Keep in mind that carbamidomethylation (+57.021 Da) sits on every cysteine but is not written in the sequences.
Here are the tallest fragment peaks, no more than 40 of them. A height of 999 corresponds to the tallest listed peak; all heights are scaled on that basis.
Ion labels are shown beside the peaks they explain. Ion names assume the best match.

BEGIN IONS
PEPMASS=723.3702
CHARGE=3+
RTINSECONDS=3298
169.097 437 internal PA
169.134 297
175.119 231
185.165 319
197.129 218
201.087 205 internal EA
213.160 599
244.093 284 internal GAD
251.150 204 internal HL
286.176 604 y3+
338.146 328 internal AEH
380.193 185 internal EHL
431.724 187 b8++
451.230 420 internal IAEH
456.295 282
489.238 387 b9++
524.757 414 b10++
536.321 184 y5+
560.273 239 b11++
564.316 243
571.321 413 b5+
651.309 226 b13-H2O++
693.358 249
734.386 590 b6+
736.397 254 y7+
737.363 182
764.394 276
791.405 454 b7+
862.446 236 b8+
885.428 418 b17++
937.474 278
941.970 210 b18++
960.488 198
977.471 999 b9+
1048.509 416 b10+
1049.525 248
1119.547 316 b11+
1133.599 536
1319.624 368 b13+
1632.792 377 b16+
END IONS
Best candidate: RITEAYGADAAAEIAEHLPAV (0.99)
Modifications: none
Elemental formula: C95H150N26O32
Calculated monoisotopic mass: 2167.0909 Da
Share of listed intensity explained: 69%
Bonds covered: 12 of 20
From protein: Adenosine kinase (adoK, Q0RFH7)
Protein positions: 313-333
Protein's organism: Frankia alni
Measured neutral mass: 2167.089 Da
Order not shown by the fragments: R1-A5, A12-E13, A15-E16, P19-V21

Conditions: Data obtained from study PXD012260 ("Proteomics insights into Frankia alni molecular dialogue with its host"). The biological source of the sample is Frankia alni ACN14a. Sample conditions: strain: ACN14a. The peptides come from proteins digested with trypsin. Instrument of acquisition: Q Exactive.